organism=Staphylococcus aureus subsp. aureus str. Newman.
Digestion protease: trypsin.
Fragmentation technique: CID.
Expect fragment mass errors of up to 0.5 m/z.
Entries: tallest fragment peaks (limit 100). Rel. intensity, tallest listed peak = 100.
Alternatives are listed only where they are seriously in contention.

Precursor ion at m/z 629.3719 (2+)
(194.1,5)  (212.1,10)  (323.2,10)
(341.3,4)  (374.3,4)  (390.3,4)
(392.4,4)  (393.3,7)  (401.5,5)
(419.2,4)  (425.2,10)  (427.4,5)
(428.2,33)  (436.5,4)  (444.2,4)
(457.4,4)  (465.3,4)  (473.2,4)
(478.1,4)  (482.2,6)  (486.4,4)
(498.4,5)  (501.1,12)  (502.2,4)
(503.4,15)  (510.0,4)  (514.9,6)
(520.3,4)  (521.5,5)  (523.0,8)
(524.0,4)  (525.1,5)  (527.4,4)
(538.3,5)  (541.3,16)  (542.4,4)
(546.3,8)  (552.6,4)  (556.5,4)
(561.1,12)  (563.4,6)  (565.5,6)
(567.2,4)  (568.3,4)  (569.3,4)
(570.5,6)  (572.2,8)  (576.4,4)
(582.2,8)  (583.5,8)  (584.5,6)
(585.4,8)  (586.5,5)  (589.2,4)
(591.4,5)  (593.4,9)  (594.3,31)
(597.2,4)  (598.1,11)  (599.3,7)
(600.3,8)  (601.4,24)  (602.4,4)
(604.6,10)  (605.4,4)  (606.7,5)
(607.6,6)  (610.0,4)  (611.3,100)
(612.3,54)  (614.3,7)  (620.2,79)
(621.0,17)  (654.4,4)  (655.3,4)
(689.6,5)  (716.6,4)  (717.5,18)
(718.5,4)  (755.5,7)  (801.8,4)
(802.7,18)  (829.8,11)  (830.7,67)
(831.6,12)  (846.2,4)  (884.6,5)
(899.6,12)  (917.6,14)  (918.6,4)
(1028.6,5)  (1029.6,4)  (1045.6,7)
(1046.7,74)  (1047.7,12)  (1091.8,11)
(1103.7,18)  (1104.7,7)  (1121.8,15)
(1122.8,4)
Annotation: [(212.1, "y2"), (323.2, "y3-H2O"), (341.3, "y3"), (374.3, "b3"), (428.2, "y4"), (486.4, "b4-NH3"), (503.4, "b4"), (541.3, "y5"), (542.4, "y5 M+1"), (604.6, "b5"), (605.4, "b5 M+1"), (620.2, "precursor-H2O++"), (654.4, "y6"), (717.5, "b6"), (718.5, "b6 M+1"), (755.5, "y7"), (830.7, "b7"), (831.6, "b7 M+1"), (884.6, "y8"), (899.6, "b8-H2O"), (917.6, "b8"), (918.6, "b8 M+1"), (1028.6, "b9-H2O"), (1046.7, "b9"), (1047.7, "b9 M+1"), (1091.8, "y10"), (1103.7, "b10"), (1104.7, "b10 M+1")]
Likeliest peptide: R(+10)K(+8)AETLISEGK(+8) (prob. 0.99)
Mods: a heavy SILAC label on R1, a heavy SILAC label on K2 and a heavy SILAC label on K11 | Molecular formula: C34[13C]18H94N8[15N]8O18 | Matched intensity: 43% | Backbone bonds with an ion: 9 of 10 | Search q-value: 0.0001 | Protein: Pseudouridine synthase (rluB, A0A0H3K887) | Residues: 21-31 | Organism: Staphylococcus aureus | Precursor neutral mass: 1256.729 Da